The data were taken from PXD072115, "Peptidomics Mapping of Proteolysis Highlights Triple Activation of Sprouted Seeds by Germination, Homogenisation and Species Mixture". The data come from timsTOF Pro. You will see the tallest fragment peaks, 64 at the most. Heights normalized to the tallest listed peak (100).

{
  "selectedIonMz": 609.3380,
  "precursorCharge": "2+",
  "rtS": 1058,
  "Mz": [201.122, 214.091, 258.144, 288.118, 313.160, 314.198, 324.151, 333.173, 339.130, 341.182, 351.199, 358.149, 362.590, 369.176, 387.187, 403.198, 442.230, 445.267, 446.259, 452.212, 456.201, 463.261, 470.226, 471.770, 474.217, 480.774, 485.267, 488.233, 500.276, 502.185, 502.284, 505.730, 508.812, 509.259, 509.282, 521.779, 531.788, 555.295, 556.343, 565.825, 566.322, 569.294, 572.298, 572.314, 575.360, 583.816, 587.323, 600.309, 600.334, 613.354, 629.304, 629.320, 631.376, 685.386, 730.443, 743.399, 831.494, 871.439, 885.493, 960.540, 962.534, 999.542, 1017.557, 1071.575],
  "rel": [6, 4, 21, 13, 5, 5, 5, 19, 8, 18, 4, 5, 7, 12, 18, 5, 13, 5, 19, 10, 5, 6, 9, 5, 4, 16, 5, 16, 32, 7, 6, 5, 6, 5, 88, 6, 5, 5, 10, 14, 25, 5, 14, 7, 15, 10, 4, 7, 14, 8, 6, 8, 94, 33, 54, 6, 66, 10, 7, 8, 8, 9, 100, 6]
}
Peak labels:
333.173	y3 +GEK
446.259	y4 +L
631.376	y6 +GK
730.443	y7 +V
831.494	y8 +T
960.540	y9 +E
480.774	y9++
1017.557	y10 +G
509.282	y10++
565.825	y11++ +I
201.122	b2 +SI
258.144	b3 +G
387.187	b4 +E
488.233	b5 +T
885.493	b9
471.770	b10++ +G
1071.575	b11 +E
556.343	y5-H2O
999.542	y10-H2O
500.276	y10-H2O++
369.176	b4-H2O
470.226	b5-H2O
569.294	b6-H2O
463.261	b10-NH3++
600.334	precursor-H2O++
288.118	int GET
Assignment: SIGETVGKLGEK (confidence 0.99)
Mods: none; Formula: C52H92N14O19; Precursor mass error: -4.0 ppm; Explained intensity: 68%; Bond coverage: 10 of 11; Organism: Cicer arietinum; Termini: one end was not made by the enzyme